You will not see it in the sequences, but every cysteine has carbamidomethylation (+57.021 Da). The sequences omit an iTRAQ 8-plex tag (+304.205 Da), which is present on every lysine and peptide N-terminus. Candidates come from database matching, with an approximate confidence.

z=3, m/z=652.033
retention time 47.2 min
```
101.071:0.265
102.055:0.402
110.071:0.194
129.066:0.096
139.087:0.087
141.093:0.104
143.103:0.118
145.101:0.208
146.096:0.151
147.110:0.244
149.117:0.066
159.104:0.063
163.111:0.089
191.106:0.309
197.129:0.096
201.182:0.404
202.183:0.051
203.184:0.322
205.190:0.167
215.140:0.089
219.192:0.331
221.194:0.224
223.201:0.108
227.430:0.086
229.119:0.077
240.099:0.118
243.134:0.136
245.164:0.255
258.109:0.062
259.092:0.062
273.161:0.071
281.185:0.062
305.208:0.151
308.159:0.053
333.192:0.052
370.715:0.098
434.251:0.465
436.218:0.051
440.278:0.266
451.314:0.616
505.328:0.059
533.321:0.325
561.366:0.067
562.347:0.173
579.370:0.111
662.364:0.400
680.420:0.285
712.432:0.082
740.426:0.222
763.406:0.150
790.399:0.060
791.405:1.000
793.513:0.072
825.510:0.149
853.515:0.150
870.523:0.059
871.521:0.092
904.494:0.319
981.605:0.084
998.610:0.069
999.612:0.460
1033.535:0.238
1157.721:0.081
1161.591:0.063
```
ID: EVEELEQLTQK
How sure: 0.99
Share of listed intensity explained: 43%
Cleavages seen: 10 of 10
Measured neutral mass: 1953.077 Da
Annotated peaks: 451.314: y1; 579.370: y2; 680.420: y3; 793.513: y4; 434.251: b1; 533.321: b2; 662.364: b3; 791.405: b4; 904.494: b5; 1033.535: b6; 1161.591: b7; 561.366: y2-H2O; 562.347: y2-NH3; 505.328: a2; 763.406: a4; 101.071: Q immonium; 102.055: E immonium

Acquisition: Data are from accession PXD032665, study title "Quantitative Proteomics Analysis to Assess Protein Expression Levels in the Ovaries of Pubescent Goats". Source organism: Capra hircus. Sample details: strain: Anhui white goat; material: ovary; itraq mix: prepubertal and pubertal ovaries. Proteins were proteolysed with trypsin. Recorded on Q Exactive HF.